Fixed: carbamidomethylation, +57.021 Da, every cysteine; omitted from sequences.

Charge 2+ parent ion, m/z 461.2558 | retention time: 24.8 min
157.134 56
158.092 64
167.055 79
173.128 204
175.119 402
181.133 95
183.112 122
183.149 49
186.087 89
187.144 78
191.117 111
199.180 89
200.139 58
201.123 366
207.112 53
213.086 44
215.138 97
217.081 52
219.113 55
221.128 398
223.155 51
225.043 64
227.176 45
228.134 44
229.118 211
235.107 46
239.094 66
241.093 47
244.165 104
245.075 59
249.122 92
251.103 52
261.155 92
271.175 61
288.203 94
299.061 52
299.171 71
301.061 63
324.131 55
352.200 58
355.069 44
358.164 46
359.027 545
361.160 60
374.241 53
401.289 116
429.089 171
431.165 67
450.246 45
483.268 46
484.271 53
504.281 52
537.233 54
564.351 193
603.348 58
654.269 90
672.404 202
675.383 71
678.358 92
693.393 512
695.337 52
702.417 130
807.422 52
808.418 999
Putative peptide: IDEYLLR, 99%
Modified residues: none
Calculated mass: 920.4967 Da
Precursor mass error: +0.3 ppm
Matched intensity: 43%
Bond coverage: 6 of 6
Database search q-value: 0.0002
Neutral mass: 920.497 Da
Residues the ladder does not order: none
Marked peaks: {"158.092": "y1-NH3", "175.119": "y1", "199.180": "int LL-CO", "201.123": "a2", "217.081": "int DE-CO", "227.176": "int LL", "229.118": "b2", "245.075": "int DE", "271.175": "y2-NH3", "288.203": "y2", "358.164": "b3", "401.289": "y3", "564.351": "y4", "675.383": "y5-H2O", "693.393": "y5", "808.418": "y6"}

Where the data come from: Material from Nicotiana benthamiana was analysed. Conditions of this sample: material: leaf; treatment: biotin labelling; time: 30 min; extract: streptavidin enrichment of biotinylated proteins. Proteins were subjected to digestion with trypsin. Instrument: Q Exactive, HCD.